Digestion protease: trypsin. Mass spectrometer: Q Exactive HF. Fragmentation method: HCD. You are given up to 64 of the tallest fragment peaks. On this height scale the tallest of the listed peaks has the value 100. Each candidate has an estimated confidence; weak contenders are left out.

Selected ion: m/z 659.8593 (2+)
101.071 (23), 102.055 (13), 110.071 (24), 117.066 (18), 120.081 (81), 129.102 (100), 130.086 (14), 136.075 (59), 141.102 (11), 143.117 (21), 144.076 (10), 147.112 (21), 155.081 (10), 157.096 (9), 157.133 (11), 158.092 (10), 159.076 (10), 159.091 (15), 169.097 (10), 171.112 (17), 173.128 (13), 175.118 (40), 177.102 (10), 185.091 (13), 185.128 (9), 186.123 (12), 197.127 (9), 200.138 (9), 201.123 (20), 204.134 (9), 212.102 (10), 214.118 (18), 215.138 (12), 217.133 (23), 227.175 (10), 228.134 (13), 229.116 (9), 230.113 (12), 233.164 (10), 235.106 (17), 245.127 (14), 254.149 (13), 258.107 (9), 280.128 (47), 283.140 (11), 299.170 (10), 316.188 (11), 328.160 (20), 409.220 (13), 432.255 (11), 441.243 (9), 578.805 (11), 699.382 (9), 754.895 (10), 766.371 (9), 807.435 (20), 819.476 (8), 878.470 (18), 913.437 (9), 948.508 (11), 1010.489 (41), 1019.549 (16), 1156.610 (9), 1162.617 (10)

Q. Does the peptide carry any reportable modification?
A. Reportable modification: yes; carbamidomethylation on the N-terminus.

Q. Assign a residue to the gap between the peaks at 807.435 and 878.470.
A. Spacing 71.035 -> alanine (A), residue mass 71.037.

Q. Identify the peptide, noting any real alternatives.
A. (+57.02)-VGNLAFLDVTGR (85%)

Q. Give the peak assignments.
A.
m/z 120.08: imm(F)
m/z 129.10: a1
m/z 157.10: b1
m/z 158.09: y1-NH3
m/z 175.12: y1
m/z 186.12: a2
m/z 214.12: b2
m/z 299.17: int. NLA
m/z 328.16: b3
m/z 432.26: y4
m/z 441.24: b4
m/z 807.44: y7
m/z 878.47: y8
m/z 1162.62: y11

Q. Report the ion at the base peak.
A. m/z: 129.102 | Ion: a1 | Description: the first residue (V), charge 1+, minus CO

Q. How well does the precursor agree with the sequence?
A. The error is 0.0 ppm relative to the theoretical m/z of 659.8593.

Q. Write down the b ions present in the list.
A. b1, b2, b3 and b4.

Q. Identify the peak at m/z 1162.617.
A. m/z: 1162.617 | Ion: y11 | Description: the last 11 residues (GNLAFLDVTGR), charge 1+